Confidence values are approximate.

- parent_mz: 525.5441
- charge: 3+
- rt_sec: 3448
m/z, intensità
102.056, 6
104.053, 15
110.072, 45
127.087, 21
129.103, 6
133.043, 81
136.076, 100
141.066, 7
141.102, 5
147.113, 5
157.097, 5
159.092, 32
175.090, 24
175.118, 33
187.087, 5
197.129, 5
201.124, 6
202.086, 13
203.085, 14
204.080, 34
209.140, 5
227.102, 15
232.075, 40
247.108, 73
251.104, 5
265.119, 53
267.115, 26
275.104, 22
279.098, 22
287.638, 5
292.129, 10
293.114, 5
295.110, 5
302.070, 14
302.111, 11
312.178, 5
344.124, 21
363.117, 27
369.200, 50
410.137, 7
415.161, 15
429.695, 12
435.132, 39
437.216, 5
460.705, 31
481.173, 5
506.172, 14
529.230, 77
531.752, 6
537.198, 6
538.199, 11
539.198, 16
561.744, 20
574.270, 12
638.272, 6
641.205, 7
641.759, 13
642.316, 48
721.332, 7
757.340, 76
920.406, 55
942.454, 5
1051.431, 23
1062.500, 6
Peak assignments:
y1 175.12
y2 312.18
y3 369.20
y4 529.23
y4²⁺ 265.12
y5 642.32
y6 757.34
y7 920.41
y7²⁺ 460.71
y9²⁺ 561.74
y10²⁺ 641.76
b2 293.11
b2-H2O 275.10
b3-H2O 435.13
b4-H2O 506.17
a1 102.06
int(AM-CO) 175.09
int(AM) 203.09
int(C[+57.0215]A-CO) 204.08
int(C[+57.0215]A) 232.08
int(YD-CO) 251.10
int(MY-CO) 267.12
int(YD) 279.10
int(MY) 295.11
int(C[+57.0215]AM) 363.12
int(MYD) 410.14
int(AMYD) 481.17
imm(M) 104.05
imm(H) 110.07
imm(C(cam)) 133.04
imm(Y) 136.08
First choice: EYC[+57.0215]AMYDIC[+57.0215]GHR
Confidence: 0.99
Matched intensity: 71%
Residues the ladder does not order: E1-Y2, A4-M5

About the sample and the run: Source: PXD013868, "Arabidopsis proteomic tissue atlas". The sample was prepared from Arabidopsis thaliana. Sample details: strain: Columbia-0; genotype: wild type. Proteins were cut into peptides with trypsin. Precursors were fragmented using HCD; instrument: Q Exactive HF.